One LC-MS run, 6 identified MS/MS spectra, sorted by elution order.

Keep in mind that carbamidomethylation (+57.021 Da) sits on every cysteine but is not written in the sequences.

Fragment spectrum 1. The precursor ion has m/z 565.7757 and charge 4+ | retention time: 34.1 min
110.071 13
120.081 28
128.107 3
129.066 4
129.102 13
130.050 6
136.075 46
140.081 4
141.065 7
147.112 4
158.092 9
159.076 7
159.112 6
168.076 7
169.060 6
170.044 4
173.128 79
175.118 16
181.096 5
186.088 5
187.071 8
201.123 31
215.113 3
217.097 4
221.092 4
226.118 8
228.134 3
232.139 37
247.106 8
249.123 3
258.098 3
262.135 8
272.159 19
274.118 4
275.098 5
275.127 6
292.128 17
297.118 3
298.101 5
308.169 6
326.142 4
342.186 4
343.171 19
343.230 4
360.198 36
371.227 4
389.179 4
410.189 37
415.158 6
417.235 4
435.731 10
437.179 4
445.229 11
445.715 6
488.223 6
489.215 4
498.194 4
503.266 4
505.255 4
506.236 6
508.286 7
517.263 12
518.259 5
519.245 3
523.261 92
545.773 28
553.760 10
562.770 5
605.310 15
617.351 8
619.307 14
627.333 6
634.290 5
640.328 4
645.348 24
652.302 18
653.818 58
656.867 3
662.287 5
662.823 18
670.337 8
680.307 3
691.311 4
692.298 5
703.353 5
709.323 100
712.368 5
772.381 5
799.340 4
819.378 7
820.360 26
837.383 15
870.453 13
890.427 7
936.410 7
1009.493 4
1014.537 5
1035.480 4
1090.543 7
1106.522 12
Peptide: TVAVHHPQYGFSVQGEYQGR [almost certain]
Chemical formula: C101H146N30O30
Error: -3.7 ppm
Protein: Nectin-3 (NECTIN3, Q9NQS3)
Order not shown by the fragments: T1-V2, P7-Q8
Fragment annotation: 110.071 [immonium H], 120.081 [immonium F], 136.075 [immonium Y], 158.092 [y1-NH3], 159.076 [int(GE-CO)], 169.060 [int(GE-H2O)], 173.128 [a2], 175.118 [y1], 186.088 [int(QG)], 187.071 [int(GE)], 201.123 [b2], 215.113 [y2-NH3], 221.092 [int(YG)], 226.118 [int(PQ)], 228.134 [int(VQ)], 232.139 [y2], 262.135 [y4^2], 272.159 [b3], 275.127 [int(HH)], 292.128 [int(QY)], 308.169 [int(AVH)], 342.186 [y3-H2O], 343.171 [y3-NH3], 343.230 [a4], 360.198 [y3], 371.227 [b4], 389.179 [int(PQY)], 410.189 [y7-H2O^2], 435.731 [b8^2], 445.229 [int(AVHH)], 506.236 [y4-NH3], 508.286 [b5], 517.263 [b9^2], 523.261 [y4], 545.773 [b10^2], 617.351 [a6], 619.307 [b11^2], 627.333 [b6-H2O], 634.290 [y5-H2O], 645.348 [b6], 652.302 [y5], 653.818 [b12-H2O^2], 662.823 [b12^2], 691.311 [y6-H2O], 692.298 [y6-NH3], 703.353 [b13-H2O^2], 709.323 [y6], 819.378 [y7-H2O], 820.360 [y7-NH3], 837.383 [y7], 870.453 [b8], 1090.543 [b10]

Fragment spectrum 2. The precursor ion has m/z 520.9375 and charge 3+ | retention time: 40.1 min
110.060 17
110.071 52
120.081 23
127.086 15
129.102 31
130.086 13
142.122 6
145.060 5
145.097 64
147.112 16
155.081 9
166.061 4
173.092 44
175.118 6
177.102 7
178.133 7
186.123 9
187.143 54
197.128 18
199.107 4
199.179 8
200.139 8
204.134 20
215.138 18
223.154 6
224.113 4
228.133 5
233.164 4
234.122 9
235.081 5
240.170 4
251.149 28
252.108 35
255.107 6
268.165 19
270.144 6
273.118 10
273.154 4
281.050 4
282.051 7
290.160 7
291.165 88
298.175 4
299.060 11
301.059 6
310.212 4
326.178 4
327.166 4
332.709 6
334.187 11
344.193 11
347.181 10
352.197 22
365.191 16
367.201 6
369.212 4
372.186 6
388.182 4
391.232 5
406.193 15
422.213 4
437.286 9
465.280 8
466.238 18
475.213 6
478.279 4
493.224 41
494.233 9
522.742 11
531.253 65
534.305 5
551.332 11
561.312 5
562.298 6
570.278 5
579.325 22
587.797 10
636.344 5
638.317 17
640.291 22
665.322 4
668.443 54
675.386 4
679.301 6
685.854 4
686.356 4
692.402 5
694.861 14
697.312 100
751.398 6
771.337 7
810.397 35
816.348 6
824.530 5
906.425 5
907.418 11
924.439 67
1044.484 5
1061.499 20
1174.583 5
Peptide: ATITLHNIGFSDSGK [almost certain]
Chemical formula: C68H109N19O23
Error: -2.4 ppm
Protein: Nectin-3 (NECTIN3, Q9NQS3)
Order not shown by the fragments: A1-T2
Fragment annotation: 110.071 [immonium H], 120.081 [immonium F], 129.102 [y1-H2O], 130.086 [y1-NH3], 145.060 [int(SG)], 145.097 [a2], 147.112 [y1], 155.081 [b2-H2O], 173.092 [b2], 186.123 [y2-H2O], 187.143 [int(TI-CO)], 197.128 [int(TI-H2O)], 200.139 [int(NI-CO)], 204.134 [y2], 215.138 [int(TI)], 223.154 [int(LH-CO)], 224.113 [int(HN-CO)], 228.133 [int(NI)], 251.149 [int(LH)], 252.108 [int(HN)], 268.165 [b3-H2O], 273.154 [y3-H2O], 291.165 [y3], 334.187 [int(TLH-H2O)], 352.197 [int(TLH)], 365.191 [int(LHN)], 367.201 [b7-H2O^2], 369.212 [b4-H2O], 388.182 [y4-H2O], 406.193 [y4], 422.213 [int(HNIG)], 465.280 [int(ITLH)], 466.238 [int(TLHN)], 475.213 [y5-H2O], 478.279 [int(LHNI)], 493.224 [y5], 522.742 [y10-NH3^2], 531.253 [y10^2], 587.797 [y11^2], 638.317 [y12^2], 640.291 [y6], 679.301 [y7-H2O], 685.854 [y13-H2O^2], 686.356 [y13-H2O^2 iso1], 694.861 [y13^2], 697.312 [y7], 810.397 [y8], 906.425 [y9-H2O], 907.418 [y9-NH3], 924.439 [y9], 1061.499 [y10], 1174.583 [y11]

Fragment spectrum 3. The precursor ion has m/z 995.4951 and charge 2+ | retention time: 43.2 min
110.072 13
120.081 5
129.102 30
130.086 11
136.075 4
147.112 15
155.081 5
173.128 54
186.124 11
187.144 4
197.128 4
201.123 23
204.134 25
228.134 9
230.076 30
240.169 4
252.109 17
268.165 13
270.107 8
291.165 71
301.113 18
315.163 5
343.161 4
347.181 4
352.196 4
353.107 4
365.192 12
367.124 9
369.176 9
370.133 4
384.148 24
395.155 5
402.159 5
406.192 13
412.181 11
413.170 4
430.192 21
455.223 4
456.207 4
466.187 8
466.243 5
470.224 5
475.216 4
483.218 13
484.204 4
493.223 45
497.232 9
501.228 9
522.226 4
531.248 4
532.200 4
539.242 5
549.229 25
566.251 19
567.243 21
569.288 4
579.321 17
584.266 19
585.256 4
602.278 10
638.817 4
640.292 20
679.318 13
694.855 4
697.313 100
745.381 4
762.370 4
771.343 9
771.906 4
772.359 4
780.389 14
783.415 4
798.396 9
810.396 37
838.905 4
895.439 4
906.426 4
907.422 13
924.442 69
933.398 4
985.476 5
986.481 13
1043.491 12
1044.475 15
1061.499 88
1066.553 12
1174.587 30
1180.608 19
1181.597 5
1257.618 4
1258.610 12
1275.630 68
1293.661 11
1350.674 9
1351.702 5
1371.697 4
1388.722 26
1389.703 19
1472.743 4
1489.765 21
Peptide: SLNDATITLHNIGFSDSGK [almost certain]
Chemical formula: C85H136N24O31
Error: -2.4 ppm
Protein: Nectin-3 (NECTIN3, Q9NQS3)
Order not shown by the fragments: S1-L2
Fragment annotation: 110.072 [immonium H], 120.081 [immonium F], 129.102 [y1-H2O], 130.086 [y1-NH3], 147.112 [y1], 173.128 [a2], 186.124 [y2-H2O], 201.123 [b2], 204.134 [y2], 228.134 [int(LN)], 230.076 [int(ND)], 252.109 [int(HN)], 291.165 [y3], 301.113 [int(NDA)], 315.163 [b3], 343.161 [int(LND)], 352.196 [int(TLH)], 365.192 [int(LHN)], 402.159 [int(NDAT)], 406.192 [y4], 412.181 [b4-H2O], 413.170 [b4-NH3], 430.192 [b4], 466.243 [int(TLHN)], 475.216 [y5-H2O], 483.218 [b5-H2O], 484.204 [b5-NH3], 493.223 [y5], 501.228 [b5], 531.248 [y10^2], 584.266 [b6-H2O], 585.256 [b6-NH3], 602.278 [b6], 640.292 [y6], 694.855 [y13^2], 697.313 [y7], 745.381 [y14^2], 771.906 [y15-H2O^2], 798.396 [b8-H2O], 810.396 [y8], 895.439 [y17^2], 906.426 [y9-H2O], 907.422 [y9-NH3], 924.442 [y9], 986.481 [precursor-H2O^2], 1043.491 [y10-H2O], 1044.475 [y10-NH3], 1061.499 [y10], 1066.553 [b10], 1174.587 [y11], 1180.608 [b11], 1257.618 [y12-H2O], 1258.610 [y12-NH3], 1275.630 [y12], 1293.661 [b12], 1371.697 [y13-NH3], 1388.722 [y13], 1472.743 [y14-NH3], 1489.765 [y14]

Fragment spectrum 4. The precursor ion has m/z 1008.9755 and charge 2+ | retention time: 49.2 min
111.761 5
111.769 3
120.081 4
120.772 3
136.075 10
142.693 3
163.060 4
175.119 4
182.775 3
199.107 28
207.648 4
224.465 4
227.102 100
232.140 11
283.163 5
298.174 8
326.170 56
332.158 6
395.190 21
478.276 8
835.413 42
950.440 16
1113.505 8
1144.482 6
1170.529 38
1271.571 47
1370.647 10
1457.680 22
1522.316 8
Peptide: YAPEVSVTGYDGNWFVGR [almost certain]
Chemical formula: C93H129N23O28
Error: -0.6 ppm
Protein: Nectin-3 (NECTIN3, Q9NQS3)
Order not shown by the fragments: Y1-P3, E4-V5, G12-W14, F15-V16
Fragment annotation: 120.081 [immonium F], 136.075 [immonium Y], 175.119 [y1], 199.107 [int(PE-CO)], 227.102 [int(PE)], 232.140 [y2], 326.170 [int(PEV)], 332.158 [b3], 478.276 [y4], 835.413 [y7], 950.440 [y8], 1113.505 [y9], 1170.529 [y10], 1271.571 [y11], 1370.647 [y12], 1457.680 [y13]

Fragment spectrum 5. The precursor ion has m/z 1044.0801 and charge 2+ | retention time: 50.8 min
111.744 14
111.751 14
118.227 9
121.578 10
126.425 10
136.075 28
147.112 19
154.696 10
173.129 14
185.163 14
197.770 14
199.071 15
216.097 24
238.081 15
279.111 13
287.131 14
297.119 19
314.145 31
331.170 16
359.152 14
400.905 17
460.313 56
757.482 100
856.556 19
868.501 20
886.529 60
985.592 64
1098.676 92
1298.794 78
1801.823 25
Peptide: NAQSSTTVTVLVEPTVSLIK [highly likely]
Chemical formula: C91H159N23O32
Error: -3.1 ppm
Protein: Nectin-3 (NECTIN3, Q9NQS3)
Order not shown by the fragments: N1-Q3, S4-V8, T9-V10, P14-V16, S17-I19
Fragment annotation: 147.112 [y1], 216.097 [int(QS)], 297.119 [b3-NH3], 314.145 [b3], 460.313 [y4], 757.482 [y7], 886.529 [y8], 985.592 [y9], 1098.676 [y10], 1298.794 [y12]

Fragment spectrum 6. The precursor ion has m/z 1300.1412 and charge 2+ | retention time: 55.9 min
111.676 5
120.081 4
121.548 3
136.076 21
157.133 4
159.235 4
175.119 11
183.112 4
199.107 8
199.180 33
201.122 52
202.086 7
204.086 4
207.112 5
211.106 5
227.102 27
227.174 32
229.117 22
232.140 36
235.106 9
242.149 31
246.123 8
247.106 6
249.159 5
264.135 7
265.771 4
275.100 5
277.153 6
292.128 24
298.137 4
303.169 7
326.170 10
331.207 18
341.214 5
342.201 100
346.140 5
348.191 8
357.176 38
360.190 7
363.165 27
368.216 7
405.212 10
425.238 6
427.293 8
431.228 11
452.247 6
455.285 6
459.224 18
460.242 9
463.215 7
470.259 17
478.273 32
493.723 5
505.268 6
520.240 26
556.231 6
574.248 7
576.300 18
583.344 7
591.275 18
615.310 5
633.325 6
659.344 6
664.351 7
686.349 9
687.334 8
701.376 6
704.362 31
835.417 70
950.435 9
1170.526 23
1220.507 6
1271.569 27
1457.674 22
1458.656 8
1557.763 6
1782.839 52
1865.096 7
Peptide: ILDIQYAPEVSVTGYDGNWFVGR [almost certain]
Chemical formula: C120H175N29O36
Error: -2.9 ppm
Protein: Nectin-3 (NECTIN3, Q9NQS3)
Order not shown by the fragments: Y6-A7, P8-V10, S11-V12, G14-Y15, G17-N18
Fragment annotation: 120.081 [immonium F], 136.076 [immonium Y], 175.119 [y1], 183.112 [int(VT-H2O)], 199.107 [int(PE-CO)], 199.180 [a2], 201.122 [int(VT)], 207.112 [int(YA-CO)], 227.102 [int(PE)], 227.174 [b2], 229.117 [int(LD)], 232.140 [y2], 235.106 [int(YA)], 242.149 [int(IQ)], 264.135 [int(QY-CO)], 292.128 [int(QY)], 298.137 [int(APE)], 326.170 [int(PEV)], 331.207 [y3], 342.201 [b3], 357.176 [int(DIQ)], 363.165 [int(QYA)], 405.212 [int(IQY)], 427.293 [a4], 455.285 [b4], 470.259 [int(LDIQ)], 478.273 [y4], 520.240 [int(DIQY)], 583.344 [b5], 664.351 [y5], 835.417 [y7], 950.435 [y8], 1170.526 [y10], 1271.569 [y11], 1457.674 [y13], 1782.839 [y16]

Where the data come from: Derived from Homo sapiens. Fragmentation method: HCD.